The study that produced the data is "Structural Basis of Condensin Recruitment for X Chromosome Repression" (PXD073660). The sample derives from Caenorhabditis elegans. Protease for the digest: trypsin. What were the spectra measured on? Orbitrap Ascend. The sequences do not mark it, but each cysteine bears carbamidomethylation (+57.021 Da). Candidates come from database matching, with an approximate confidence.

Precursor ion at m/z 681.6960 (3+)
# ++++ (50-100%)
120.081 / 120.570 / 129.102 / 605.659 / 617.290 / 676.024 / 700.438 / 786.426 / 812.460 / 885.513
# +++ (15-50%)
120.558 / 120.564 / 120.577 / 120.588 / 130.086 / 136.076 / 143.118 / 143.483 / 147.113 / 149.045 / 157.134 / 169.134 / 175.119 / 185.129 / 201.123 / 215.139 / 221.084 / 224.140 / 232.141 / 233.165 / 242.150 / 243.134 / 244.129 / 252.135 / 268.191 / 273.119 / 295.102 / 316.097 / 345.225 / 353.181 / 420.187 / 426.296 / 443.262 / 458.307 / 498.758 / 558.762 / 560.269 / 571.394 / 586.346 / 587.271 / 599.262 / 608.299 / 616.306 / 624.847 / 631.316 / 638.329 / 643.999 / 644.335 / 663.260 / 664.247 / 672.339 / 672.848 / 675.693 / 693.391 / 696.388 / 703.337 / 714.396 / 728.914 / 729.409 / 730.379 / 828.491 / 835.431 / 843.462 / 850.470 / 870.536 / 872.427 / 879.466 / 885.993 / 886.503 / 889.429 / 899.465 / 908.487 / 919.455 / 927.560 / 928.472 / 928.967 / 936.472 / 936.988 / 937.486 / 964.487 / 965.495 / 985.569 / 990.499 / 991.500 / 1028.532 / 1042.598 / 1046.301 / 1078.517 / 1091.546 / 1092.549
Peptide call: unknown